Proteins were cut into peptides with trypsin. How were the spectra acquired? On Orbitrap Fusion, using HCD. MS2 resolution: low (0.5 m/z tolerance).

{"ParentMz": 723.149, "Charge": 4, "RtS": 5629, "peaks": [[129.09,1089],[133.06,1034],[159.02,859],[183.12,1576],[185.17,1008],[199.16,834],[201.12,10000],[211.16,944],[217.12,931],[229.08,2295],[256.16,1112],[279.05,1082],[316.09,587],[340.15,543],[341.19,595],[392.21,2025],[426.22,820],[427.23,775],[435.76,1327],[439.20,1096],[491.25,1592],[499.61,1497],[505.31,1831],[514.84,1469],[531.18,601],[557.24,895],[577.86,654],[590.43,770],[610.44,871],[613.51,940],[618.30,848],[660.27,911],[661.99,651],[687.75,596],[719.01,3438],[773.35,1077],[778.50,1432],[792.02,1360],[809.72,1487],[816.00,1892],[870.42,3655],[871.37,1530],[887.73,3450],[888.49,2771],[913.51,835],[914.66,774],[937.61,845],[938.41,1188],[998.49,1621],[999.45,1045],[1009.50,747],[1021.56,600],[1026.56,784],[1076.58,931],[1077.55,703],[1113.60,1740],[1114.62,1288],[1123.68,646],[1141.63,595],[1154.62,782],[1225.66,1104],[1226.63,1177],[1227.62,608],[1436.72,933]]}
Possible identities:
1) DLSEAQVERLLQAPLIDQPLELRDK (99%)
Cleavages seen: 14 of 24 | Order not fixed by the main ion series: D1-L2, A5-E8, L11-A13, P14-L15, L22-K25
Peak labels:
  129.09 y1-H2O
  201.12 a2
  211.16 b2-H2O
  229.08 b2
  316.09 b3
  435.76 y7++
  514.84 b9++
  531.18 y4
  557.24 y9++
  660.27 y5
  773.35 y6
  816.00 y21+++
  870.42 y7
  871.37 y7 13C
  887.73 y23+++
  937.61 b17-H2O++
  998.49 y8
  999.45 y8 13C
  1009.50 y17++
  1113.60 y9
  1114.62 y9 13C
  1141.63 b10
  1226.63 y10
  1436.72 y12